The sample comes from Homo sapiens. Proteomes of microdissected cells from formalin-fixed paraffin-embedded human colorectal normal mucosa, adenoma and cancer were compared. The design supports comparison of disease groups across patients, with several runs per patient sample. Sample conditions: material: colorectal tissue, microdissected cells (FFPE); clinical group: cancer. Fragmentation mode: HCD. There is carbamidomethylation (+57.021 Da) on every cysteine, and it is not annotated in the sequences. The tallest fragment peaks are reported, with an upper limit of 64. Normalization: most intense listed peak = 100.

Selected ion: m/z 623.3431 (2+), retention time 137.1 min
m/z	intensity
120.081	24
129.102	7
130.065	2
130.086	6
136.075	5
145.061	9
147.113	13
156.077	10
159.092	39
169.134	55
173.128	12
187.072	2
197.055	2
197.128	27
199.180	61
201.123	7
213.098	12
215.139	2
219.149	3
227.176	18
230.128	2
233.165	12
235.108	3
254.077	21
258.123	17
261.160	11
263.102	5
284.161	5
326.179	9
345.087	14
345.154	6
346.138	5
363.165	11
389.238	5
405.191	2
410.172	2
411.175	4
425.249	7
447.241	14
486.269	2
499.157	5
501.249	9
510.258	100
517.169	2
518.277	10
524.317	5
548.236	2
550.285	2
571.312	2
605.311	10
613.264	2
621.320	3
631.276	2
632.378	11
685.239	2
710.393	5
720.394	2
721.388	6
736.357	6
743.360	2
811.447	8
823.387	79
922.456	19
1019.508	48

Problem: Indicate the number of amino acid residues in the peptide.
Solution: It contains 11 residues.

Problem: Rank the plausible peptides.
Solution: LIPVSMSELEK
How sure: 99%

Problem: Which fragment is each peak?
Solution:
m/z 129.102: y1-H2O
m/z 130.086: y1-NH3
m/z 147.113: y1
m/z 169.134: internal PV-CO
m/z 197.128: internal PV
m/z 199.180: a2
m/z 227.176: b2
m/z 284.161: internal PVS
m/z 389.238: y3
m/z 510.258: y9++
m/z 518.277: y4
m/z 605.311: y5
m/z 631.276: internal PVSMSE
m/z 710.393: b7-H2O
m/z 736.357: y6
m/z 823.387: y7
m/z 922.456: y8
m/z 1019.508: y9

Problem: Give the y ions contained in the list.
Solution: y1, y3, y4, y5, y6, y7, y8 and y9.